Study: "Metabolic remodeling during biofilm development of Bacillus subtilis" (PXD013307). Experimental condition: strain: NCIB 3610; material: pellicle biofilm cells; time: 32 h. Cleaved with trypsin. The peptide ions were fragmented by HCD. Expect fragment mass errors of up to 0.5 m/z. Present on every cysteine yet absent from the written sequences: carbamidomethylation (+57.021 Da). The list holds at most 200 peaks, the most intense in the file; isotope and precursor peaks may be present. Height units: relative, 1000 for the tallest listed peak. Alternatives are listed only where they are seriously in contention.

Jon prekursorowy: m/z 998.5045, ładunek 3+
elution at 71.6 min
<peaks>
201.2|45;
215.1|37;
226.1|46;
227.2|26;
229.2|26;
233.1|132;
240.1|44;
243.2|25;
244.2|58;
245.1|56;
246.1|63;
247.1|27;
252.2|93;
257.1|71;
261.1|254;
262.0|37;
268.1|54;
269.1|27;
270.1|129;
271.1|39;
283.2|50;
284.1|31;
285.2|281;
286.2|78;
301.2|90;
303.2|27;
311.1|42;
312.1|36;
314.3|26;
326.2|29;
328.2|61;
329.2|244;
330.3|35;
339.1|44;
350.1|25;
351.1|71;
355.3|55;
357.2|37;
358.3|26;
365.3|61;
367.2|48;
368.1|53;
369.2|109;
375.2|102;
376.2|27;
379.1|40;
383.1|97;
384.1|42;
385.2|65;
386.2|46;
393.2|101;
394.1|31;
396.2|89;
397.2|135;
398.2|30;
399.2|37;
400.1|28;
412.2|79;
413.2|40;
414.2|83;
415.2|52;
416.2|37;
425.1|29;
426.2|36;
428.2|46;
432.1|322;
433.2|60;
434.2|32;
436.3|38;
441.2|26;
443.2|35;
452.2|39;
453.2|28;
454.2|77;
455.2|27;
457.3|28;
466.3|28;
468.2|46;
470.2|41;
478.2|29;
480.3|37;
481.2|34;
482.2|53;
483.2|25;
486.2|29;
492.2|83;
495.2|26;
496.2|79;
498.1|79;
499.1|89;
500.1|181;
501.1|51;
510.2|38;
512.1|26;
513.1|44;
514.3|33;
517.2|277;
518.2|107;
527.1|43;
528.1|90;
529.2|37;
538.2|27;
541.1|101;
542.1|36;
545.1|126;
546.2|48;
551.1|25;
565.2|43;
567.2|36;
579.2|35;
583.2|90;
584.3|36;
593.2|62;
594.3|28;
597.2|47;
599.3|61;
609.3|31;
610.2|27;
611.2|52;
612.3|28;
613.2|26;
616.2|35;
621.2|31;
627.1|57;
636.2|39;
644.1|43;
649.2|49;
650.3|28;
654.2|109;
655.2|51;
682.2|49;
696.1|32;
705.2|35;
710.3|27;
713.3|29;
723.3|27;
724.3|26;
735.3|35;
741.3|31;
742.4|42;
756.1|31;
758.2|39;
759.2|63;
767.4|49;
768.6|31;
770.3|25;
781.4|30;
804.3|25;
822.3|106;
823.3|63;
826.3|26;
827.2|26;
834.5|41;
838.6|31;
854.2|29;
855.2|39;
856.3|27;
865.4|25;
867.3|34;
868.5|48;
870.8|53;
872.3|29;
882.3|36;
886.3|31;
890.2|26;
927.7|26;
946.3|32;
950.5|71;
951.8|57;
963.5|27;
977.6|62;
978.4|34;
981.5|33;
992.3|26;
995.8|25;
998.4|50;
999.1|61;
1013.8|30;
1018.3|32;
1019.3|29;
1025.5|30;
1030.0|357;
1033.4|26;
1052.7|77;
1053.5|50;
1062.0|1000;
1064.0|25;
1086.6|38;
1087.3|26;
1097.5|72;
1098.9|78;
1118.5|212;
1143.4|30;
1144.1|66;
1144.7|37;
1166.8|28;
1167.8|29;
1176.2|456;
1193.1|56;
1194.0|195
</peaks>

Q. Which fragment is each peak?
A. 246.1 y2, 393.2 y3, 492.2 y4, 822.3 y7, 950.5 y8, 1097.5 y9, 1118.5 y20^2+, 261.1 b2, 432.1 b4, 545.1 b5, 414.2 b4-H2O, 528.1 b5-NH3, 654.2 b13-H2O^2+, 233.1 a2, 517.2 a5, 375.2 b3 or y3-H2O, 394.1 y3 isotope, 433.2 b4 isotope, 529.2 b5-NH3 isotope, 546.2 b5 isotope, 823.3 y7 isotope

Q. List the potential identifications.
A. MENGIVDLPATLAEALEEFKSNEVM[Oxidation]VK - 99%

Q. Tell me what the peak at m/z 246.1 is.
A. You are looking at y2 at m/z 246.1, which corresponds to the last 2 residues (VK), charge 1+.

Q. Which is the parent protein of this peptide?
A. Glutamine synthetase (glnA, P12425), residues 381 to 407.

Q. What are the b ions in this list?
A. b2, b4 and b5.